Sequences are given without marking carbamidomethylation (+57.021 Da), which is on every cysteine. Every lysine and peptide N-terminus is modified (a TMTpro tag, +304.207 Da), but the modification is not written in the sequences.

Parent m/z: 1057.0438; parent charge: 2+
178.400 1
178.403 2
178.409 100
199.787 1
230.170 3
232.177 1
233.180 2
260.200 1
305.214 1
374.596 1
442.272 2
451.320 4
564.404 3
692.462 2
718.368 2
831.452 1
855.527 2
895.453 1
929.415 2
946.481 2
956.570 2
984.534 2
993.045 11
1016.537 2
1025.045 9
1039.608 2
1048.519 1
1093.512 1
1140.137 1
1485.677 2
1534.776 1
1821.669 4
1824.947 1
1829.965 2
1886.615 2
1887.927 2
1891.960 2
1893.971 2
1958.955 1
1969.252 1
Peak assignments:
ion	m/z
y1	451.320
y2	564.404
y3	692.462
y4	855.527
y5	956.570
b5	895.453
y6-CH4SO	1039.608
b4-CH4SO	718.368
b5-CH4SO	831.452
b6-CH4SO	946.481
b7-CH4SO	1093.512
b10-CH4SO	1485.677
p-CH4SO^2	1025.045
intact tag	305.214
Proposed sequence: SNM[Oxidation]EIDM[Oxidation]TYQLK
Certainty: 90%
Chemical formula: C78[13C]14H151N17[15N]4O30S2
Precursor mass error: +0.1 ppm
Cleavages seen: 6 of 11
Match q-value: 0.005
Protein: Rho-associated protein kinase 2 (ROCK2, O75116)
Location: 684-695
Taxon: Homo sapiens

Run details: Sampled organism(s): Homo sapiens. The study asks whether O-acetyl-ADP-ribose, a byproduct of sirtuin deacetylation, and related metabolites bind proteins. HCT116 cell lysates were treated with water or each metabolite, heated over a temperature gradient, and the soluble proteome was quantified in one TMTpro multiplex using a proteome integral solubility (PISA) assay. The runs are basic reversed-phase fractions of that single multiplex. Sample details: strain: HCT116; material: cell lysate; extract: soluble fraction after 48-58 °C heat gradient; multiplexed treatments: water control, O-acetyl-ADP-ribose, ADP-ribose, nicotinamide, NAD, AMP (1 mM each). Digestion was done with trypsin. Fragmentation was carried out by HCD, with Orbitrap Fusion Lumos as the instrument.